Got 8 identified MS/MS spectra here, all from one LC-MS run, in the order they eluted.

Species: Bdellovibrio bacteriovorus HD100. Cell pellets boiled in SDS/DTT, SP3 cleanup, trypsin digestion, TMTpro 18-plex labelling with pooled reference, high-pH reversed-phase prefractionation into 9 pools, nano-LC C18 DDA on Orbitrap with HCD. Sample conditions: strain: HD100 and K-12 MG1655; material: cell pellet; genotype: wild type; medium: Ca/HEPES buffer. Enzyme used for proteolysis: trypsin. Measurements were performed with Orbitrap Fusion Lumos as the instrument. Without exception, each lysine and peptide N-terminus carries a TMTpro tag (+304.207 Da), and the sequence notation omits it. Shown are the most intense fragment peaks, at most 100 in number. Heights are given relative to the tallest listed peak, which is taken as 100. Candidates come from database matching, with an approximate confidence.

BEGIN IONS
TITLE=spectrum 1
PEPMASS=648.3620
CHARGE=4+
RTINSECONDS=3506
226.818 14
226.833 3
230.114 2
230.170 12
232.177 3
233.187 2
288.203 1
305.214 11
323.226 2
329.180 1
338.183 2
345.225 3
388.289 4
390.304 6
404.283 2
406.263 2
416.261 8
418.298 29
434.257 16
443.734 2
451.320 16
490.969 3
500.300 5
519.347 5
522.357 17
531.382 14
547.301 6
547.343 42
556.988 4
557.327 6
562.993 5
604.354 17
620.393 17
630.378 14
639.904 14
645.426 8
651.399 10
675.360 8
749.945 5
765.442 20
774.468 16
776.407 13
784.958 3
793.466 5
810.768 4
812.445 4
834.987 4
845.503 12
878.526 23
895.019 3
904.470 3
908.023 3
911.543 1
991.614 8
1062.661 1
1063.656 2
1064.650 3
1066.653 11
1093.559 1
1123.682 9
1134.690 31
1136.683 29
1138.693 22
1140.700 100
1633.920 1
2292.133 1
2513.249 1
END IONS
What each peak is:
m/z 288.203: y2
m/z 305.214: tag ion
m/z 338.183: y6^2+
m/z 345.225: y3
m/z 416.261: y4
m/z 443.734: y8-18^2+
m/z 500.300: b7^3+
m/z 547.301: y5
m/z 562.993: b9^3+
m/z 675.360: y6
m/z 749.945: b7^2+
m/z 776.407: y7
m/z 784.958: b8-17^2+
m/z 793.466: b8^2+
m/z 834.987: b9-18^2+
m/z 904.470: y8
m/z 908.023: b10^2+
Assignment: RKLESFESTQTQMAGLR - good, 90%
Precursor error: -0.2 ppm
Organism: Bdellovibrio bacteriovorus

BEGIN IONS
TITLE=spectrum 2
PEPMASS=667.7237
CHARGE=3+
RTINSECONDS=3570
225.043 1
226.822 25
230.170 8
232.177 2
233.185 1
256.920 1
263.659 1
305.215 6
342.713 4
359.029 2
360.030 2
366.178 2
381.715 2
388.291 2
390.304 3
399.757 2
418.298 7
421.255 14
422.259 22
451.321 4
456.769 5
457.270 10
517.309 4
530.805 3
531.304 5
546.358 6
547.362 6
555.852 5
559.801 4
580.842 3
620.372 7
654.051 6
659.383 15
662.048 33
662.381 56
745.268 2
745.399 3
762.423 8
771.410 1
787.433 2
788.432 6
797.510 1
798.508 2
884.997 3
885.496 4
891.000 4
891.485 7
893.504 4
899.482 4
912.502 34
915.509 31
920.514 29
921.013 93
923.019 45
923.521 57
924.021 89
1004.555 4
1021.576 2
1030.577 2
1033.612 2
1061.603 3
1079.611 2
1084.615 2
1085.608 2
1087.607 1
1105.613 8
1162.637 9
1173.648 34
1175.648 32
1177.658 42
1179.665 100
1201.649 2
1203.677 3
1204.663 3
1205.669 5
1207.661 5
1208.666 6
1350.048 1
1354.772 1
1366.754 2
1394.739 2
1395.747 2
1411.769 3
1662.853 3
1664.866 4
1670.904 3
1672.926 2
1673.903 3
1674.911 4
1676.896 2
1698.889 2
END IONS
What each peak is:
m/z 305.215: tag ion
m/z 381.715: b3^2+
m/z 555.852: y6^2+
m/z 559.801: b6^2+
m/z 620.372: y7^2+
m/z 662.048: parent-17^3+
m/z 662.381: parent-17^3+ isotope
m/z 745.399: b3-17
m/z 762.423: b3
m/z 1004.555: b5
m/z 1354.772: y8
m/z 1366.754: a8
m/z 1394.739: b8
m/z 1395.747: b8 isotope
Assignment: WRDEINIYKR - good, 90%
Precursor error: +2.0 ppm
Organism: Bdellovibrio bacteriovorus

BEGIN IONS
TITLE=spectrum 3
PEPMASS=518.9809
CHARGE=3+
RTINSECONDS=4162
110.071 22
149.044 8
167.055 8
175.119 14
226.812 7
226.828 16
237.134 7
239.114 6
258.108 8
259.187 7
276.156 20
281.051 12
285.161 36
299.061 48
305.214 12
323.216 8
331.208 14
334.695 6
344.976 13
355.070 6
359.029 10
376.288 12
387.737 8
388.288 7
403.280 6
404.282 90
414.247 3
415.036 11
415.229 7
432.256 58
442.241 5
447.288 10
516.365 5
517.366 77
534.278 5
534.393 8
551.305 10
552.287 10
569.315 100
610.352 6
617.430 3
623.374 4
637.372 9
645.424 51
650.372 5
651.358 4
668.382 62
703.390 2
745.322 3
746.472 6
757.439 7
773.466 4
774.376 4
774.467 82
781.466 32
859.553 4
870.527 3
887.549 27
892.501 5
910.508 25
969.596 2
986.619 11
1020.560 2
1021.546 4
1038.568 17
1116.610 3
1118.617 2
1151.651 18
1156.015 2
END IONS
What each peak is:
m/z 110.071: imm(H)
m/z 175.119: y1
m/z 237.134: VH internal
m/z 239.114: HT internal
m/z 258.108: QE internal
m/z 276.156: y5-18^2+
m/z 285.161: y5^2+
m/z 305.214: tag ion
m/z 331.208: y3
m/z 334.695: y6^2+
m/z 376.288: a1
m/z 404.282: b1
m/z 414.247: y4-18
m/z 415.229: y4-17
m/z 432.256: y4
m/z 517.366: b2
m/z 551.305: y5-18
m/z 552.287: y5-17
m/z 569.315: y5
m/z 617.430: a3
m/z 645.424: b3
m/z 650.372: y6-18
m/z 651.358: y6-17
m/z 668.382: y6
m/z 746.472: a4
m/z 757.439: b4-17
m/z 774.467: b4
m/z 781.466: y7
m/z 859.553: a5
m/z 870.527: b5-17
m/z 887.549: b5
m/z 892.501: y8-18
m/z 910.508: y8
m/z 969.596: b6-17
m/z 986.619: b6
m/z 1020.560: y9-18
m/z 1021.546: y9-17
m/z 1038.568: y9
m/z 1151.651: y10
Assignment: VIQELVHTGVR - firm, 99%
Precursor error: -0.4 ppm
Organism: Bdellovibrio bacteriovorus

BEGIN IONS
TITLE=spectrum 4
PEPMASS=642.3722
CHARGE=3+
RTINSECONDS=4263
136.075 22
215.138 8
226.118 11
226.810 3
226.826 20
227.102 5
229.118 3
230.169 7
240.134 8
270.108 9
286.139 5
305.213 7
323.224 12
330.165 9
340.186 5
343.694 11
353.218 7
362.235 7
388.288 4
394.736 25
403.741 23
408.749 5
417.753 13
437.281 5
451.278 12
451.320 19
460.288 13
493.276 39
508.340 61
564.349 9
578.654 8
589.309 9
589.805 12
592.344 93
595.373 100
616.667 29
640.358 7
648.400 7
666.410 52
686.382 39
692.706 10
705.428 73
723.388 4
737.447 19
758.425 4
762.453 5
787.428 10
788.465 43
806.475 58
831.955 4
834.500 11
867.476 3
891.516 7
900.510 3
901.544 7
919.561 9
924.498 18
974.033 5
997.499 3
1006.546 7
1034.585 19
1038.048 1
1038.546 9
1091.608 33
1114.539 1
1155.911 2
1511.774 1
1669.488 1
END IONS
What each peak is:
m/z 215.138: IT internal
m/z 226.118: GPA internal
m/z 229.118: ID internal
m/z 240.134: PAA internal
m/z 270.108: DGP internal
m/z 286.139: IDG internal
m/z 305.213: tag ion
m/z 330.165: TID internal
m/z 362.235: b1
m/z 408.749: y6-18^2+
m/z 417.753: y6^2+
m/z 451.320: y1
m/z 493.276: b2
m/z 508.340: y2
m/z 564.349: a3
m/z 592.344: b3
m/z 595.373: y3
m/z 648.400: y4-18
m/z 666.410: y4
m/z 705.428: b4
m/z 737.447: y5
m/z 788.465: b5-18
m/z 806.475: b5
m/z 834.500: y6
m/z 891.516: y7
m/z 901.544: b6-18
m/z 919.561: b6
m/z 1006.546: y8
m/z 1034.585: b7
m/z 1091.608: b8
Assignment: GMVITIDGPAASGK - firm, 99%
Precursor error: -0.1 ppm
Organism: Bdellovibrio bacteriovorus

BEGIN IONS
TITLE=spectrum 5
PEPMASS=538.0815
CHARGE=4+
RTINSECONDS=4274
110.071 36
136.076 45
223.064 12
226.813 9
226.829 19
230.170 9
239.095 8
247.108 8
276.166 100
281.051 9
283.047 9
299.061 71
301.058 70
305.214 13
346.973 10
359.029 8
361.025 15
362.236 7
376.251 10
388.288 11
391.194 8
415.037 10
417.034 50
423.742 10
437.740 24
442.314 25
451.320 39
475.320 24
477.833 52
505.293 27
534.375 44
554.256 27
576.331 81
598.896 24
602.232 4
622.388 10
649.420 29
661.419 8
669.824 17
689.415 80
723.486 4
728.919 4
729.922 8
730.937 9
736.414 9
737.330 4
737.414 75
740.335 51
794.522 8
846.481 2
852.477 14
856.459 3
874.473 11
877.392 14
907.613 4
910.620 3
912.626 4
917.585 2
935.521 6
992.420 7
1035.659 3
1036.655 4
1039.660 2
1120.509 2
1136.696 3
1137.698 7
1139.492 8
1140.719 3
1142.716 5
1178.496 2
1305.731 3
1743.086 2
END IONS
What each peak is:
m/z 136.076: imm(Y)
m/z 305.214: tag ion
m/z 376.251: b1
m/z 442.314: y2^2+
m/z 451.320: y1
m/z 477.833: y3^2+
m/z 505.293: b2
m/z 534.375: y4^2+
m/z 576.331: b3
m/z 598.896: y5^2+
m/z 649.420: y6^2+
m/z 661.419: a4
m/z 689.415: b4
m/z 852.477: b5
m/z 935.521: b6-18
Assignment: AEALYTEIAKK - firm, 99%
Precursor error: -0.3 ppm
Organism: Bdellovibrio bacteriovorus
Another precursor seems to contribute: GLFDHWYDTR, charge 3, m/z 538.61; its peaks: y2 276.166, y3 391.194, b2 475.320, y4 554.256, b3 622.388, b4 737.414, y5 740.335, b5 874.473, y6 877.392, y7 992.420, y8 1139.492

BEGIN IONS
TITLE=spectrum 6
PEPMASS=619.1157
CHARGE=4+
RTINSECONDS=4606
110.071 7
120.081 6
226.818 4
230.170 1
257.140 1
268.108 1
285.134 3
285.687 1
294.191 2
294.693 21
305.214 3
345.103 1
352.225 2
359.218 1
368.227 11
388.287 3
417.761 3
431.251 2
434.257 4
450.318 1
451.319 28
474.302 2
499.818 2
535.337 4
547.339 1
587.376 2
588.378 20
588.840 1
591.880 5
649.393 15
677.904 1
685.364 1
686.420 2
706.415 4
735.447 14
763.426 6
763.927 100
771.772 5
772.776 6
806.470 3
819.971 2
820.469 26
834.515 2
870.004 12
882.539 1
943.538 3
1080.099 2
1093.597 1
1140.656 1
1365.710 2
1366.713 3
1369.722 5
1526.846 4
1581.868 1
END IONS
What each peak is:
m/z 110.071: imm(H)
m/z 120.081: imm(F)
m/z 257.140: FH-28 internal
m/z 285.134: FH internal
m/z 294.693: y2^2+
m/z 305.214: tag ion
m/z 345.103: DGGD internal
m/z 352.225: b3^2+
m/z 368.227: y3^2+
m/z 417.761: y4^2+
m/z 434.257: b1
m/z 451.319: y1
m/z 474.302: y5^2+
m/z 499.818: b6^2+
m/z 535.337: b7^2+
m/z 547.339: b2
m/z 588.378: y2
m/z 588.840: y8^2+
m/z 591.880: b8^2+
m/z 649.393: b9^2+
m/z 677.904: b10^2+
m/z 686.420: b3-17
m/z 706.415: b11^2+
m/z 735.447: y3
m/z 763.927: b12^2+
m/z 820.469: b13^2+
m/z 834.515: y4
m/z 870.004: b14^2+
m/z 882.539: b5-17
m/z 943.538: b15^2+
m/z 1526.846: b12
Assignment: EIRPVVALDGGDIVFHK - firm, 99%
Precursor error: -0.5 ppm
Organism: Bdellovibrio bacteriovorus

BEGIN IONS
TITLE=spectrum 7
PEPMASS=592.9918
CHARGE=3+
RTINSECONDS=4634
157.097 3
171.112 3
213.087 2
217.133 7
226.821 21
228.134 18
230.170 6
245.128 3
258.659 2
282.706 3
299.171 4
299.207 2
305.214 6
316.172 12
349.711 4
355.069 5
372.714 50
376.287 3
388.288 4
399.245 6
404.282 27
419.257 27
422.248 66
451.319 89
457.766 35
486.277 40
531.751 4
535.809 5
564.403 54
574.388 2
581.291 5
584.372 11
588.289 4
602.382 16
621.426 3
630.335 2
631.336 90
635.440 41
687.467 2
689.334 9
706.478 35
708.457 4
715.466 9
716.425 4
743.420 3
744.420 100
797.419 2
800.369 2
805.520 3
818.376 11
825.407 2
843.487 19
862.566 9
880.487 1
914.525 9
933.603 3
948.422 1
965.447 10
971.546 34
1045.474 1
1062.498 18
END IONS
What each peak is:
m/z 305.214: tag ion
m/z 376.287: a1
m/z 404.282: b1
m/z 531.751: y8^2+
m/z 574.388: a3
m/z 584.372: b3-18
m/z 588.289: y4
m/z 602.382: b3
m/z 687.467: a4
m/z 689.334: y5
m/z 715.466: b4
m/z 800.369: y6-18
m/z 818.376: y6
m/z 948.422: y7-17
m/z 965.447: y7
m/z 1045.474: y8-17
m/z 1062.498: y8
Assignment: VPTLPFETFHER - good, 90%
Precursor error: +0.3 ppm
Organism: Bdellovibrio bacteriovorus
Another precursor seems to contribute: NPDIVAGVAALK, charge 3, m/z 592.70; its peaks: y1 451.319, y2 564.403, b3 631.336, y3 635.440, y4 706.478, b4 744.420, b5 843.487, y6 862.566, b6 914.525, y7 933.603, b7 971.546

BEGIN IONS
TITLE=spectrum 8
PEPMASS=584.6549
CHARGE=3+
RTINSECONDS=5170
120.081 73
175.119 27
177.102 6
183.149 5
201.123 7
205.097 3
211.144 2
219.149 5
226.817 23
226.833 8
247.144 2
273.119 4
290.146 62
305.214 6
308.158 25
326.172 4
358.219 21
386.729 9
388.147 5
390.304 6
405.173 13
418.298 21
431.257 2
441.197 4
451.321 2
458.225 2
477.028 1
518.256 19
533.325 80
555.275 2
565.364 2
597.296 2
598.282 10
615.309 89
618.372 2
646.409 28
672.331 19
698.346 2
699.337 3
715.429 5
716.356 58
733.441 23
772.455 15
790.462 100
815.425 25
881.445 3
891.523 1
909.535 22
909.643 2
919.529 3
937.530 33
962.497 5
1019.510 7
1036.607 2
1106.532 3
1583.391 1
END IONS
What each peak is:
m/z 120.081: imm(F)
m/z 175.119: y1
m/z 177.102: GF-28 internal
m/z 183.149: PL-28 internal
m/z 201.123: LS internal
m/z 205.097: GF internal
m/z 211.144: PL internal
m/z 219.149: FV-28 internal
m/z 247.144: FV internal
m/z 273.119: y2-17
m/z 290.146: y2
m/z 305.214: tag ion
m/z 308.158: y5^2+
m/z 326.172: PLD internal
m/z 388.147: y3-17
m/z 390.304: a1
m/z 405.173: y3
m/z 418.298: b1
m/z 441.197: PLDD internal
m/z 518.256: y4
m/z 533.325: b2
m/z 597.296: y5-18
m/z 598.282: y5-17
m/z 615.309: y5
m/z 646.409: b3
m/z 698.346: y6-18
m/z 699.337: y6-17
m/z 715.429: b4-18
m/z 716.356: y6
m/z 733.441: b4
m/z 772.455: b5-18
m/z 790.462: b5
m/z 815.425: y7
m/z 909.535: a6
m/z 937.530: b6
m/z 962.497: y8
m/z 1019.510: y9
m/z 1036.607: b7
Assignment: LDLSGFVTPLDDR - firm, 99%
Precursor error: +0.2 ppm
Organism: Bdellovibrio bacteriovorus